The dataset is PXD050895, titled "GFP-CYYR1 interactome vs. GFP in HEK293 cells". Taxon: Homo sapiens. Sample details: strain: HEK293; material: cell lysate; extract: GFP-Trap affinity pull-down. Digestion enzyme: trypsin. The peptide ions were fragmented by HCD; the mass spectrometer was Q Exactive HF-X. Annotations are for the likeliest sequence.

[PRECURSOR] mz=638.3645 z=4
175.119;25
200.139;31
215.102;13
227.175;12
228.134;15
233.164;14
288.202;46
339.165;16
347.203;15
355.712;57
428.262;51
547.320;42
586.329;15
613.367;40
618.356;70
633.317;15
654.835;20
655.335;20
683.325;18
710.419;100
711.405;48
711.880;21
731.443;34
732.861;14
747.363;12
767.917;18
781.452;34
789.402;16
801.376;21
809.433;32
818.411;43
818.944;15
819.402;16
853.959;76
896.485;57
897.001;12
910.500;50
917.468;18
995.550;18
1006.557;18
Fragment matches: 175.119 -> y1 | 347.203 -> y3 | 547.320 -> y5 | 618.356 -> y6 | 654.835 -> b11^2 | 655.335 -> b11^2 isotope | 731.443 -> y7 | 767.917 -> b13^2 | 809.433 -> b14-18^2 | 853.959 -> b15^2 | 910.500 -> b16^2
Ranked matches:
1. REGLPVEQRNEILTAILASLTAR 0.90
PTMs: none | Monoisotopic mass: 2549.4289 Da | Precursor error: -0.0 ppm | Bond coverage: 8 of 22 | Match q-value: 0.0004 | Source protein: Alpha-ketoglutarate-dependent dioxygenase FTO (FTO, Q9C0B1) | Taxon: Homo sapiens | Residues the ladder does not order: R1-E11, T14-A15, S19-L20, T21-A22
Apparently also in the isolation window: NINEYLAVVDAPPLDLR, 3+, precursor 638.01. Ions: 228.134 -> b2 | 288.202 -> y2 | 613.367 -> y5 | 710.419 -> y6 | 747.363 -> b6 | 781.452 -> y7 | 896.485 -> y8 | 917.468 -> b8 | 995.550 -> y9